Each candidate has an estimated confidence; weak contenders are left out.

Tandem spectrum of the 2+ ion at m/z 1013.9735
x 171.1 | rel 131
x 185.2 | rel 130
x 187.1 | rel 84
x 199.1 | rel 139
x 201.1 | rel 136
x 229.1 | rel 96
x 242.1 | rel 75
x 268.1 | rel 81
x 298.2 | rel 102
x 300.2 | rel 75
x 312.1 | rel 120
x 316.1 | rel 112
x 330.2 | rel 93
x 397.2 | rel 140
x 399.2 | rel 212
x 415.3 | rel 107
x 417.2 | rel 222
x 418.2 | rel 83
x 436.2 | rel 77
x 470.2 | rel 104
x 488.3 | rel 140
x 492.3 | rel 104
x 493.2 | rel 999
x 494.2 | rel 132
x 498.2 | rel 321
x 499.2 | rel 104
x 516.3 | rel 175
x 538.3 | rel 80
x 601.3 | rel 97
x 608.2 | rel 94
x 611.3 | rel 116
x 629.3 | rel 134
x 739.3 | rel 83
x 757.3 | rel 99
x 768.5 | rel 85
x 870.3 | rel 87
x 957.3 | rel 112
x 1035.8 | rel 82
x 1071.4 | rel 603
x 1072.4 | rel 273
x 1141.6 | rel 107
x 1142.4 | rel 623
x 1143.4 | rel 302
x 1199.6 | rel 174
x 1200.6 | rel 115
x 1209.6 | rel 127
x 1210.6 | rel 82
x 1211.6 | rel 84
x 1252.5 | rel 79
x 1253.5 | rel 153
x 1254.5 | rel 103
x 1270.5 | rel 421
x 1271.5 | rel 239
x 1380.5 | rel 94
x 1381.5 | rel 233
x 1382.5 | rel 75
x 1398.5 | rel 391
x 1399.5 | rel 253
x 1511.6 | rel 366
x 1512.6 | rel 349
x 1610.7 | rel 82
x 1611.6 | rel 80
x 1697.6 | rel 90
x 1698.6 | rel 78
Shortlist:
1. TPMSVLQQAGGSMMDGPGPR[Label:13C(6)15N(4)] (high)
PTMs: a heavy SILAC label on R20
Share of listed intensity explained: 77%
Source protein: Serine/arginine repetitive matrix protein 2 (SRRM2, Q9UQ35)
Location: 2144-2163
Taxon: Homo sapiens
Order not fixed by the main ion series: T1-P2, P17-P19
What each peak is: 171.1 a2; 185.2 y1; 199.1 b2; 312.1 b3-18; 330.2 b3; 399.2 b4-18; 417.2 b4; 436.2 y4; 488.3 a5; 493.2 y5; 494.2 y5 M+1; 498.2 b5-18; 499.2 b5-18 M+1; 516.3 b5; 601.3 a6; 608.2 y6; 611.3 b6-18; 629.3 b6; 739.3 y7 or b7-18; 757.3 b7; 870.3 y8; 957.3 y9; 1071.4 y11; 1072.4 y11 M+1; 1142.4 y12; 1143.4 y12 M+1; 1252.5 y13-18; 1253.5 y13-17; 1254.5 y13-17 M+1; 1270.5 y13; 1380.5 y14-18; 1381.5 y14-17; 1382.5 y14-17 M+1; 1398.5 y14; 1399.5 y14 M+1; 1511.6 y15; 1512.6 y15 M+1; 1610.7 y16; 1611.6 y16 M+1; 1697.6 y17; 1698.6 y17 M+1

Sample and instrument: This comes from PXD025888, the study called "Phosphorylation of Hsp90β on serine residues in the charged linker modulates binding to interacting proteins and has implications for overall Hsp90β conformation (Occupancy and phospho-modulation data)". The sample was taken from Homo sapiens. Instrument of acquisition: Orbitrap Fusion. MS2 resolution: low (0.5 m/z tolerance).